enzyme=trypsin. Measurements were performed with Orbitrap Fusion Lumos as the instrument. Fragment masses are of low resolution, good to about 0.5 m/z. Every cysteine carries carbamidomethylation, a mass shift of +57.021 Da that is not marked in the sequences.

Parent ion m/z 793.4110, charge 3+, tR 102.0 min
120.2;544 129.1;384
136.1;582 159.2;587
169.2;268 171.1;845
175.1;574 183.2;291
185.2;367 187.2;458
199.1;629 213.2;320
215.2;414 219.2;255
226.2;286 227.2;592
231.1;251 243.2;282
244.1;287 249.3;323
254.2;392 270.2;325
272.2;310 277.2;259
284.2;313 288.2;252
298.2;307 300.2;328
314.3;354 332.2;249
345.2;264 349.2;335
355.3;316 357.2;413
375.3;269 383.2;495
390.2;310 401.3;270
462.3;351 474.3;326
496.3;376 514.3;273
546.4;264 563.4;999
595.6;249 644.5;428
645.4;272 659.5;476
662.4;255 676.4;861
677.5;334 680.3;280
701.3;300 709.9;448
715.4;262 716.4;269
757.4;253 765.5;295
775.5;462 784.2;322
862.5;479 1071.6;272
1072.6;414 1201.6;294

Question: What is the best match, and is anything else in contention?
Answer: EGTILYIVAPESENWLTLSSR (high)

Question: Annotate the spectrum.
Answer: 136.1 (immonium Y); 159.2 (immonium W); 169.2 (b(2)-18); 175.1 (y(1)); 187.2 (b(2)); 244.1 (y(2)-18); 288.2 (b(3)); 332.2 (y(3)-17); 349.2 (y(3)); 383.2 (b(4)-18); 401.3 (b(4)); 462.3 (y(4)); 496.3 (b(5)-18); 514.3 (b(5)); 546.4 (y(5)-17); 563.4 (y(5)); 676.4 (y(6)); 709.9 (y(12)^2); 862.5 (y(7))

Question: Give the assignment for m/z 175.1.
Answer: At m/z 175.1 the ion is y(1), which denotes the last residue (R), charge 1+.

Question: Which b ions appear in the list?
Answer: b2, b3, b4 and b5.